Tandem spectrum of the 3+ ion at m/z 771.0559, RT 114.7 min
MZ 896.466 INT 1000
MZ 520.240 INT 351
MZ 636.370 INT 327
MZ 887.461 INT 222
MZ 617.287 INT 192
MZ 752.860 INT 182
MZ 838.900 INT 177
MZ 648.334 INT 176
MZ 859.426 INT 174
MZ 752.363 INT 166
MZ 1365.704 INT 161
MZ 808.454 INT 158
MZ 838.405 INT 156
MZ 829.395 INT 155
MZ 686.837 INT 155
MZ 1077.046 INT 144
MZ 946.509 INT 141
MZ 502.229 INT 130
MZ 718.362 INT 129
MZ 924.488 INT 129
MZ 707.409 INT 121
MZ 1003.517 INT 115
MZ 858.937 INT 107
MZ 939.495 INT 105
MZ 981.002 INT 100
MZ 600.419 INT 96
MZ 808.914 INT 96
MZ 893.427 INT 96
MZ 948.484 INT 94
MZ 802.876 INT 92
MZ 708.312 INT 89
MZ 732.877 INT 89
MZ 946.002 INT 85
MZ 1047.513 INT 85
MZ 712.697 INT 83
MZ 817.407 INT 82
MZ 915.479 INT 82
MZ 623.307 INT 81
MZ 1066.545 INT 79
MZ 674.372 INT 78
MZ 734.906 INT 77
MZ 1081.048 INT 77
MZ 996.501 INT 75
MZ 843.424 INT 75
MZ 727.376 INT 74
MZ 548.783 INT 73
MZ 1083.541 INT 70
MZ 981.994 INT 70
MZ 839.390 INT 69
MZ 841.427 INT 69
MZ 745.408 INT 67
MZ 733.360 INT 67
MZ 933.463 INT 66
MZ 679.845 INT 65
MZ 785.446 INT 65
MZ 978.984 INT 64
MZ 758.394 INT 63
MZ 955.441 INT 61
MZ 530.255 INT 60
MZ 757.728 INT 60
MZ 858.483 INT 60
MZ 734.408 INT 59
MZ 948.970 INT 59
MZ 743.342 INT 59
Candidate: ASFDVPQ(deam)IREN(deam)LMTAFSAIAK, 80%
Precursor neutral mass: 2310.146 Da
Labelled peaks: 502.229 is b5-H2O, 520.240 is b5, 617.287 is b6, 636.370 is y6, 686.837 is b12(2+), 707.409 is y7, 718.362 is y13-NH3(2+), 743.342 is b13-H2O(2+), 752.363 is b13(2+), 752.860 is b13(2+)+i, 802.876 is b14(2+), 808.454 is y8, 829.395 is b15-H2O(2+), 838.405 is b15(2+), 838.900 is b15(2+)+i, 859.426 is b8, 887.461 is y16-H2O(2+), 896.466 is y16(2+), 939.495 is y9, 946.002 is y17(2+), 946.509 is y17(2+)+i, 955.441 is b17(2+), 1003.517 is y18(2+), 1047.513 is b19(2+), 1077.046 is y19(2+)

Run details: The proteins underwent trypsin digestion. MS/MS on LTQ Orbitrap Velos, fragmentation by CID.